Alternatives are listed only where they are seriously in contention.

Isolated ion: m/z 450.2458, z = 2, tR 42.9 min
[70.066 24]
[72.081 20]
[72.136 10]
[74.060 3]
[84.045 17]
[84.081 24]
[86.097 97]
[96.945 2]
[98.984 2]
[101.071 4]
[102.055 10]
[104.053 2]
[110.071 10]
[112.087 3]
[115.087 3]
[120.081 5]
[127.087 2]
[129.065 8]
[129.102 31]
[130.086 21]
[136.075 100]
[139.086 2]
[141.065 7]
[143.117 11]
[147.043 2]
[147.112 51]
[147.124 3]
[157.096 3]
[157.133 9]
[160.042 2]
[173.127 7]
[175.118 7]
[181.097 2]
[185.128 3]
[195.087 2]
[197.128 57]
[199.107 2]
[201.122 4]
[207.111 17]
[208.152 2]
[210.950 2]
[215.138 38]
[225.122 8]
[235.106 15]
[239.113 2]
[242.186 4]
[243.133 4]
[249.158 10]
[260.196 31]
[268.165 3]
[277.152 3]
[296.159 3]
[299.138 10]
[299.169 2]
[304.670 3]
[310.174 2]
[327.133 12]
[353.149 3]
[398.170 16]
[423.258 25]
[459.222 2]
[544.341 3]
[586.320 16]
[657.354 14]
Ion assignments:
imm. E-18 84.045
imm. K-17 84.081
imm. L/I 86.097
a1 102.055
y1-18 129.102
y1-17 130.086
imm. Y 136.075
y1 147.112
int LA-28 157.133
int LA 185.128
int AY-28 207.111
a2 215.138
b2-18 225.122
int AY 235.106
y2-18 242.186
b2 243.133
int YL-28 249.158
y2 260.196
int YL 277.152
b3-18 296.159
int YY-28 299.138
int YY 327.133
int AYY 398.170
y3 423.258
b4-18 459.222
y4 586.320
y5 657.354
Peptide: ELAYYLK
Reliability: 98%
Modified residues: none
Chemical formula: C44H66N8O12
Theoretical neutral mass: 898.4800 Da
Precursor mass error: -3.3 ppm
Bonds covered: 5 of 6
Organism: Nitrospira moscoviensis
Measured neutral mass: 898.477 Da
Order not fixed by the main ion series: E1-L2

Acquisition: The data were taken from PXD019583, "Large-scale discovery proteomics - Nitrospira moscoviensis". Organism of origin: Nitrospira moscoviensis. Experimental condition: run type: fraction series; strain: M-1; genome: NZ_CP011801.1; material: cells; medium: NOB mineral salts medium with nitrite; setting: membrane bioreactor, steady state; extract: soluble protein fraction, high pH reversed-phase fractionated; fraction: high pH fraction 3. The sample was digested using trypsin. What were the spectra measured on? Q Exactive.